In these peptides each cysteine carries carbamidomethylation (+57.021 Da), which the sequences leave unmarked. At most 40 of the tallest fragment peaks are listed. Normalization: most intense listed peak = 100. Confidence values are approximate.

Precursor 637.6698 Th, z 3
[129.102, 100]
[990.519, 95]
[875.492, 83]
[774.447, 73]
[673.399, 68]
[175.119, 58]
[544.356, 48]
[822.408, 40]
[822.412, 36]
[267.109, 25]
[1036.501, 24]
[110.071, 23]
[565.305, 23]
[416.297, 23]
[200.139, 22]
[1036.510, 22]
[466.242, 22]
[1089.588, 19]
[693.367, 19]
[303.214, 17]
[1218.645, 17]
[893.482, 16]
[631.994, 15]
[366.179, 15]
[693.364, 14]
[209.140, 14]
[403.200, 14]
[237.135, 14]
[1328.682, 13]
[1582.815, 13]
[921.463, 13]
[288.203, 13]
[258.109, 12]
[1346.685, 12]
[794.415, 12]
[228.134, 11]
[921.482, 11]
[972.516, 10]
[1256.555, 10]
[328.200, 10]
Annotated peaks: 175.119 is y(1) | 303.214 is y(2) | 416.297 is y(3) | 544.356 is y(4) | 673.399 is y(5) | 774.447 is y(6) | 875.492 is y(7) | 990.519 is y(8) | 1089.588 is y(9) | 1218.645 is y(10) | 1346.685 is y(11) | 1582.815 is y(13) | 200.139 is b(2) | 466.242 is b(4) | 565.305 is b(5) | 693.367 is b(6) | 822.412 is b(7) | 921.482 is b(8) | 1036.510 is b(9) | 328.200 is y(5)-H2O^2+ | 972.516 is y(8)-H2O | 1328.682 is y(11)-H2O | 403.200 is b(7)-NH3^2+ | 794.415 is a(7) | 893.482 is a(8) | 631.994 is precursor-NH3^3+ | 209.140 is HV-CO internal | 228.134 is VQ internal | 237.135 is HV internal | 258.109 is QE internal | 267.109 is EH internal | 366.179 is EHV internal | 110.071 is H immonium
Best hit: AKEHVQEVDTTEQLKR (very high, 98%)
Mods: none
Molecular formula: C80H135N25O29
Monoisotopic mass: 1909.9858 Da
Matched intensity: 81%
Bond coverage: 14 of 15
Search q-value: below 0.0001
Observed mass: 1909.988 Da

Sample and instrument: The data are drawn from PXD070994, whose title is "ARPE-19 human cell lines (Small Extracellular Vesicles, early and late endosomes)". The biological source of the sample is Homo sapiens. Recorded for this sample: strain: ARPE-19; material: late endosomes; genotype: wild type. The proteins underwent trypsin digestion. The measurements were made on Q Exactive HF.